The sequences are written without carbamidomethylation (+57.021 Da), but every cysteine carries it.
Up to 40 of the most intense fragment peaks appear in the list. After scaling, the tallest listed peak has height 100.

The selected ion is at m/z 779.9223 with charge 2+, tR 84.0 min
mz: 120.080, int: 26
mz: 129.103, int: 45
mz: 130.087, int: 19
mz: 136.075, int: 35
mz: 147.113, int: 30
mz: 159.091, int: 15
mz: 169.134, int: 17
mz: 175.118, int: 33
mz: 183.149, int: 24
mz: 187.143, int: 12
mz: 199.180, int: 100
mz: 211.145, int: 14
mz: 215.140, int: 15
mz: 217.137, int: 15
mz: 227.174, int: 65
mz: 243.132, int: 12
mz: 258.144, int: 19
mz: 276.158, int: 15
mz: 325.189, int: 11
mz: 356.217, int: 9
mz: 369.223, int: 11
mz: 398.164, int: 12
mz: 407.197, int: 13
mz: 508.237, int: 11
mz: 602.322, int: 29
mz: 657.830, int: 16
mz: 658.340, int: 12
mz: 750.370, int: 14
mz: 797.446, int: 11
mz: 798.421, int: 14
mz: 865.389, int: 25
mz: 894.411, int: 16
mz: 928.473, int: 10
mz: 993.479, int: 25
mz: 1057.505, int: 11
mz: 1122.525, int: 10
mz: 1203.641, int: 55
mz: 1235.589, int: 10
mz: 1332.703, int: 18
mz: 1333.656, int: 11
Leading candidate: IIEPLKDIETMEK
Assignment confidence: secure
Matched intensity: 64%
Bonds covered: 9 of 12
Neutral mass: 1557.830 Da
Residues the ladder does not order: P4-L5, I8-E9
Ions assigned: 147.113: y1; 276.158: y2; 407.197: y3; 508.237: y4; 750.370: y6; 865.389: y7; 993.479: y8; 1203.641: y10; 602.322: y10^2+; 227.174: b2; 356.217: b3; 129.103: y1-H2O; 130.087: y1-NH3; 258.144: y2-H2O; 657.830: y11-H2O^2+; 199.180: a2; 183.149: PL-CO internal; 211.145: PL internal; 215.140: IE-CO internal; 243.132: IE internal

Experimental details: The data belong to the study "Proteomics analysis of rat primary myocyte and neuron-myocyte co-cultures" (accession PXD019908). Organism of origin: Rattus norvegicus. Recorded for this sample: material: neonatal cardiomyocyte and sympathetic neuron co-culture cells; treatment: co-culture with sympathetic stellate neurons. Proteolysis was carried out with trypsin. Spectra were acquired on Q Exactive.